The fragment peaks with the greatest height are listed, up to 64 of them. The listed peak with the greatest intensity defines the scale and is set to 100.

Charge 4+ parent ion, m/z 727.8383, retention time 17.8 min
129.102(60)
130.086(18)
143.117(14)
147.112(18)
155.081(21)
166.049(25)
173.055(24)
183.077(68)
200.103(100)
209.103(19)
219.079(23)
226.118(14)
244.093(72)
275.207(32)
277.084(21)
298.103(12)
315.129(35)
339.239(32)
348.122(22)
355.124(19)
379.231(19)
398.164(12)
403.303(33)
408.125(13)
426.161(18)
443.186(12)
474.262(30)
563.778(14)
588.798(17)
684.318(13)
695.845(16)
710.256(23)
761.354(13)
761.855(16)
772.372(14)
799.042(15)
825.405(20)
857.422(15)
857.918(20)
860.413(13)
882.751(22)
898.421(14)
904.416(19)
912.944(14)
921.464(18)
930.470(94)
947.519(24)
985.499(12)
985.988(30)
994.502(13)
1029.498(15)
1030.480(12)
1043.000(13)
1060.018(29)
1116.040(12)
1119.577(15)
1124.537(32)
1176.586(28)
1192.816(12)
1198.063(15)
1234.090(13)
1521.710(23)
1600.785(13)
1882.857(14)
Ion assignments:
* 147.112 = y1
* 275.207 = y2
* 403.303 = y3
* 947.519 = y8
* 474.262 = y8++
* 1119.577 = y10
* 1176.586 = y11
* 588.798 = y11++
* 1521.710 = y14
* 761.354 = y14++
* 825.405 = y15++
* 930.470 = y17++
* 994.502 = y18++
* 1060.018 = y19++
* 1124.537 = y20++
* 1198.063 = y21++
* 799.042 = y21+++
* 200.103 = b2
* 315.129 = b3
* 443.186 = b5
* 129.102 = y1-H2O
* 130.086 = y1-NH3
* 379.231 = y6-H2O++
* 921.464 = y17-H2O++
* 985.499 = y18-H2O++
* 985.988 = y18-NH3++
* 1116.040 = y20-NH3++
* 183.077 = b2-NH3
* 298.103 = b3-NH3
* 355.124 = b4-NH3
* 426.161 = b5-NH3
* 173.055 = internal-DG
* 219.079 = internal-AM[Oxidation]
* 226.118 = internal-QP
* 244.093 = internal-QD
* 277.084 = internal-M[Oxidation]E
* 339.239 = internal-PLK
* 348.122 = internal-AM[Oxidation]E
* 408.125 = internal-M[Oxidation]EM
* 761.855 = y14++ M+1
Call: AQDGAAM[Oxidation]EMQPLKSEEGGDGDEKDKKK
ID confidence: fairly high
Elemental formula: C117H194N34O48S2
Calculated mass: 2907.3226 Da
Share of listed intensity explained: 75%
Backbone bonds with an ion: 16 of 26
Source protein: Plasma membrane calcium-transporting ATPase 1 (ATP2B1, P20020)
Position in protein: 325-351
Residues the ladder does not order: A1-Q2, G4-A5, P11-L12, S14-E16, G18-D19, G20-D24

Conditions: The sample derives from Homo sapiens. Sample details: clinical group: histologically normal; time: fetal; material: ovary; extract: basic reversed-phase peptide fractionation; method: basic reversed-phase fractionation, LTQ Orbitrap Elite; fraction: 23. Digestion of the proteins employed trypsin. How were the ions fragmented? By HCD.